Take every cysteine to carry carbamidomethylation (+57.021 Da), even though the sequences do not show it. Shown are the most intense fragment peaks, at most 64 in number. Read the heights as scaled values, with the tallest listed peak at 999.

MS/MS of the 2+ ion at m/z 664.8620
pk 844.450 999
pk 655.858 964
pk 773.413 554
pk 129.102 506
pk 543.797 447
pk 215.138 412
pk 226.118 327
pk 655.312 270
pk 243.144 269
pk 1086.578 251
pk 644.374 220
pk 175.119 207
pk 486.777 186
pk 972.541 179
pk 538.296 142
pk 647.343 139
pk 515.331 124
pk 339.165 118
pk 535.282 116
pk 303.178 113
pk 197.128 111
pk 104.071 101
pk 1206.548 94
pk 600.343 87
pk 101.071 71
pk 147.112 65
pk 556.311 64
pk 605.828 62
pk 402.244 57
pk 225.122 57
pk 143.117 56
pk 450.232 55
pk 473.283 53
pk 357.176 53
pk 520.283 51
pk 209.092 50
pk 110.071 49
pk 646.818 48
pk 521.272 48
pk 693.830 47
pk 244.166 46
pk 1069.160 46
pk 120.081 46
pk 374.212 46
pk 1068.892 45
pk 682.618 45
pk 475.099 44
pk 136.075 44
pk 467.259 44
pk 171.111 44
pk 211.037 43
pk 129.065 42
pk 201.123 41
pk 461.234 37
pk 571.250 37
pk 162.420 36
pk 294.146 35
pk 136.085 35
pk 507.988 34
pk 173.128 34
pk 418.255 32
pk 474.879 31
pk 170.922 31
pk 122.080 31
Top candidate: EINKAEELVQR - 99%
Elemental formula: C56H97N17O20; Calculated mass: 1327.7096 Da; Explained intensity: 65%; Bond coverage: 10 of 10; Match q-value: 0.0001; Neutral mass: 1327.709 Da; Order not fixed by the main ion series: none
Annotated peaks: 175.119 [y1 +R]; 303.178 [y2 +Q]; 402.244 [y3 +V]; 515.331 [y4 +L]; 644.374 [y5 +E]; 773.413 [y6 +E]; 844.450 [y7 +A]; 972.541 [y8 +K]; 486.777 [y8²⁺]; 1086.578 [y9 +N]; 543.797 [y9²⁺]; 600.343 [y10²⁺ +I]; 357.176 [b3 +EIN]; 556.311 [b5 +KA]; 535.282 [y9-NH3²⁺]; 225.122 [b2-H2O]; 339.165 [b3-H2O]; 467.259 [b4-H2O]; 538.296 [b5-H2O]; 215.138 [a2]; 655.858 [prec-H2O²⁺]; 243.144 [int(NK)]; 101.071 [immonium Q]

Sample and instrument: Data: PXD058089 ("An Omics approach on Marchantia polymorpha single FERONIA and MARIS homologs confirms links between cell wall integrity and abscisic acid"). Species of origin: Marchantia polymorpha. Sample details: run type: fraction series; material: thallus with rhizoids; pooled conditions: Tak-1, Tak-2, Mpfer-1, Mpmri-1; extract: strong cation exchange fractionation; fraction: SCX fraction 7. Protease: trypsin. The instrument was Q Exactive Plus, and the fragmentation method was HCD.